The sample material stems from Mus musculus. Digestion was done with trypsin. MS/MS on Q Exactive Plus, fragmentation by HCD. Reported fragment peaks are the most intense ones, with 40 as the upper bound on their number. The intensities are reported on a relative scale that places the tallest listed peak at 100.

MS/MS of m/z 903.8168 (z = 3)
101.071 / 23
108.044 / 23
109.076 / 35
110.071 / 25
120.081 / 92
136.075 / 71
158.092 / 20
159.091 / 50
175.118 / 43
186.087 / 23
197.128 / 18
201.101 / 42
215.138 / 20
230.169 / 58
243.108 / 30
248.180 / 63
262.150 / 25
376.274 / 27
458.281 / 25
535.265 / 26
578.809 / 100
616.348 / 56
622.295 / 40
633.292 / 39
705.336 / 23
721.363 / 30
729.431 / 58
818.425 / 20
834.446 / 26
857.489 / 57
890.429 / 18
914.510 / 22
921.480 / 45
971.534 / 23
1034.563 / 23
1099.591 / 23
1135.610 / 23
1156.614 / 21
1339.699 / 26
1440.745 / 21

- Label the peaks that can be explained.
  Imm-Q 101.071, Imm-F 120.081, y1-NH3 158.092, y1 175.118, internal QG 186.087, internal LT-H2O 197.128, internal LT 215.138, cleaved tag 230.169, internal QGG 243.108, b2 458.281, y4 535.265, b4 616.348, y5 622.295, y6 721.363, b5 729.431, y7 834.446, b6 857.489, b7 914.510, y8 921.480, b8 971.534, y9 1034.563, b9 1099.591, y10 1135.610, b10 1156.614, y12 1339.699, y13 1440.745

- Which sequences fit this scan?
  {"[TMT6plex]-EVTGLQGGQGLTGFTLSLVSSLC[Carbamidomethyl]R": 0.99}

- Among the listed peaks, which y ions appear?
  y1, y4, y5, y6, y7, y8, y9, y10, y12 and y13.